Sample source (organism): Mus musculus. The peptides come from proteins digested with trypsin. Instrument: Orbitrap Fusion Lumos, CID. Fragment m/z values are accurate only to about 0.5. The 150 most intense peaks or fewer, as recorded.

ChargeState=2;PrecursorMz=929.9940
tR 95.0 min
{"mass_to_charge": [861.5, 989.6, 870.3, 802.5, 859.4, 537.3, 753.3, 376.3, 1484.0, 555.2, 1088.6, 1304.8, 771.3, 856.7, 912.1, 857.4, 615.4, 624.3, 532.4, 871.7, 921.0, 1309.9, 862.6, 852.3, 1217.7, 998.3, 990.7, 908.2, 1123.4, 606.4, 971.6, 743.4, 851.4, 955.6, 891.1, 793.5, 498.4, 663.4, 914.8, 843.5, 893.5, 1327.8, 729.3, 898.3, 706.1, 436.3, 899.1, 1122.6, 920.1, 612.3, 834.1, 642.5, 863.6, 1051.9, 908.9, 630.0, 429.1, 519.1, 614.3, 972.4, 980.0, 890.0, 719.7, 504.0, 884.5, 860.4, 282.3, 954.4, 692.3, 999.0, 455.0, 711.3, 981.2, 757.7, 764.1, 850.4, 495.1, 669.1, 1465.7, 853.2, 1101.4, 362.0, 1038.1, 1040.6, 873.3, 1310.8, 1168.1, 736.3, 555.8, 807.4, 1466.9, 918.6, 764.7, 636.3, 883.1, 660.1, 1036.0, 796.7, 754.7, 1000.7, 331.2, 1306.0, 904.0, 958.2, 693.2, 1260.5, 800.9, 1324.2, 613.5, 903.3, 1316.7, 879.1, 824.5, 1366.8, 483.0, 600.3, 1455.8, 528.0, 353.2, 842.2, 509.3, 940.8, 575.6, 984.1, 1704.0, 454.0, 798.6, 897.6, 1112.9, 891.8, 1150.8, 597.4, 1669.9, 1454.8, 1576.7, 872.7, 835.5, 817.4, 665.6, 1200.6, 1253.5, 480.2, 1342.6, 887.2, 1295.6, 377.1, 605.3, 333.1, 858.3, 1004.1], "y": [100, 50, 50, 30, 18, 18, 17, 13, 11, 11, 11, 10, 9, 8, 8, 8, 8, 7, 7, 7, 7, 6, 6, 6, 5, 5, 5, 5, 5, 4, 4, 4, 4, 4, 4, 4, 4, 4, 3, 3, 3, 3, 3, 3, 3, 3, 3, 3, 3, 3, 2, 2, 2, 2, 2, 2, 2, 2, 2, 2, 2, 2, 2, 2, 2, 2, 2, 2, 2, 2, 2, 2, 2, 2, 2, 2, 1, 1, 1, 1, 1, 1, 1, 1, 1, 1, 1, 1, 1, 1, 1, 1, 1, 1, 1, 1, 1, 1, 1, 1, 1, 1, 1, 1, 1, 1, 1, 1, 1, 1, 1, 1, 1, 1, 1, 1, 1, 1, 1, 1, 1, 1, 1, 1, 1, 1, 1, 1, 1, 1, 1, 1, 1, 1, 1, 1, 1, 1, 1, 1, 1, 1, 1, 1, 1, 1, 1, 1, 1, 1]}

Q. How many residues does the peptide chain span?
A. Its length is 15 residues.

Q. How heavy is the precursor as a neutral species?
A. Result 1857.973 Da; calc: (m/z − 1.00728) × 2.

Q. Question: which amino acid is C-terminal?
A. That is lysine (K).

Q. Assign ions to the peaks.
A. y1 (376.3), y1 iso1 (377.1), b4-H2O (436.3), y3 (532.4), b5-H2O (537.3), b5 (555.2), a6 (614.3), b6-H2O (624.3), y4 (663.4), a7 (743.4), b7-H2O (753.3), b7 (771.3), y13 2+ (802.5), y6-H2O (843.5), b8-H2O (852.3), b8-H2O iso1 (853.2), y14 2+ (859.4), y6 (861.5), y6 iso1 (862.6), b8 (870.3), parent-H2O 2+ (921.0), y7-H2O (971.6), y7 (989.6), y7 iso1 (990.7), b9 (998.3), y8 (1088.6), y9 (1217.7), y10 (1304.8), y10 iso1 (1306.0)

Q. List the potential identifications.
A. (ac)-VNPTTSEVQPTMGVK(tmt), probability 99%

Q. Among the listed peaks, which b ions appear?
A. b5, b7, b8 and b9.

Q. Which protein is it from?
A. Mitochondrial brown fat uncoupling protein 1 (Ucp1, P12242), residues 2 to 16.

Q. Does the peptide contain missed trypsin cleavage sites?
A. None present.